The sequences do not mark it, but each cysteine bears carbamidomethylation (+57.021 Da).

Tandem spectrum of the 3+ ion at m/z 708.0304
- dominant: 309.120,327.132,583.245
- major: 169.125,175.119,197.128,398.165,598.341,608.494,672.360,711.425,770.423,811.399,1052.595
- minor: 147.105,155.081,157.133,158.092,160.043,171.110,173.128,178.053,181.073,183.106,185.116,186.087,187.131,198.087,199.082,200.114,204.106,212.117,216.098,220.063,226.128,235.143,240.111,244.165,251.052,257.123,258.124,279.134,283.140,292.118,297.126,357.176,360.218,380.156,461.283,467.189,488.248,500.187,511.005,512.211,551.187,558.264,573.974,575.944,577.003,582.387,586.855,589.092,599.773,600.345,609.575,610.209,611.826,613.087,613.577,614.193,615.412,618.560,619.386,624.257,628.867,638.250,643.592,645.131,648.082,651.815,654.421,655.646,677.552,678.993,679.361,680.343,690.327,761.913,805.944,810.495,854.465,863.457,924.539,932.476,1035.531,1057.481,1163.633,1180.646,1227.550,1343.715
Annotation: 175.119 (y(1) +R) | 461.283 (y(4) +TGK) | 598.341 (y(5) +H) | 711.425 (y(6) +L) | 810.495 (y(7) +V) | 924.539 (y(8) +N) | 1052.595 (y(9) +Q) | 1180.646 (y(10) +Q) | 1343.715 (y(11) +Y) | 672.360 (y(11)(2+)) | 770.423 (y(13)(2+) +PV) | 805.944 (y(14)(2+) +A) | 327.132 (b(3) +(pyro)-QSQ) | 398.165 (b(4) +A) | 512.211 (b(5) +N) | 583.245 (b(6) +A) | 158.092 (y(1)-NH3) | 1163.633 (y(10)-NH3) | 761.913 (y(13)-NH3(2+)) | 309.120 (b(3)-H2O) | 380.156 (b(4)-H2O) | 186.087 (internal AN) | 197.128 (internal PV) | 198.087 (internal SQ-H2O) | 216.098 (internal SQ) | 257.123 (internal QQ) | 283.140 (internal NAP) | 488.248 (internal PVYQ)
Leading candidate: (pyro)-QSQANAPVYQQNVLHTGKR, 0.99
Modifications: cyclisation to pyroglutamate on the N-terminus; Formula: C91H144N30O29; Monoisotopic mass: 2121.0715 Da; Error: -1.0 ppm; Neutral mass: 2121.069 Da

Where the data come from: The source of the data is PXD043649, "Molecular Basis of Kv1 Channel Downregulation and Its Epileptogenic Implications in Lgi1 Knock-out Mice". The origin of the sample is Mus musculus. Sample conditions: extract: anti-Kv1.2 immunoprecipitate (CHAPS-solubilised). Protease used: trypsin. Analysis was carried out on Q Exactive.